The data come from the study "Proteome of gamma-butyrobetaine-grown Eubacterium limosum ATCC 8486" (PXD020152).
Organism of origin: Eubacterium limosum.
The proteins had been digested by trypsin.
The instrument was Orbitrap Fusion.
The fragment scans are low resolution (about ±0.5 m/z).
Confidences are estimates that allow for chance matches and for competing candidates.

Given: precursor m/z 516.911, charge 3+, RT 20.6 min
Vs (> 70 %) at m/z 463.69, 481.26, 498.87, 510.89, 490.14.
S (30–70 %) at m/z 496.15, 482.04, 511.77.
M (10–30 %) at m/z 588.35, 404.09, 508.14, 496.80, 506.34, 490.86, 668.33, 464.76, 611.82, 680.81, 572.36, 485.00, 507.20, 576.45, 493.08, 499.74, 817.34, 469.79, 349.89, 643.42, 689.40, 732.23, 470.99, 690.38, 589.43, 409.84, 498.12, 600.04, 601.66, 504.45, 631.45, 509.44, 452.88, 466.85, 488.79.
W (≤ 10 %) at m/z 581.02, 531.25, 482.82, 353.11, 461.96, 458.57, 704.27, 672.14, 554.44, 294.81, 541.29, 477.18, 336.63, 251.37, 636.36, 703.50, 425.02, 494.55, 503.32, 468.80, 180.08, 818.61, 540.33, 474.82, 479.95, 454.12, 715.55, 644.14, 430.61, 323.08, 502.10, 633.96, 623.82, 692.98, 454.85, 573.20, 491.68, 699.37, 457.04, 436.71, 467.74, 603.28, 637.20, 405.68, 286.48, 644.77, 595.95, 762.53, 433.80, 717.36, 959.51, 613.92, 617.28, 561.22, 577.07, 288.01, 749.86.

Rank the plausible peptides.
RSC[+57.0215]PAC[+57.0215]GATYHIR
Estimated confidence: 0.99
Not ruled out: n/a

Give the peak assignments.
[(251.37, "b4²⁺"), (294.81, "y4²⁺"), (404.09, "b3"), (481.26, "b9²⁺"), (510.89, "precursor-H2O³⁺"), (572.36, "b5"), (588.35, "y4"), (589.43, "y4+i"), (631.45, "b11²⁺"), (689.40, "y5"), (732.23, "b6"), (817.34, "y7")]

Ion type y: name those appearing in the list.
y4, y5 and y7.

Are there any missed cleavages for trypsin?
The peptide has 1, after R1.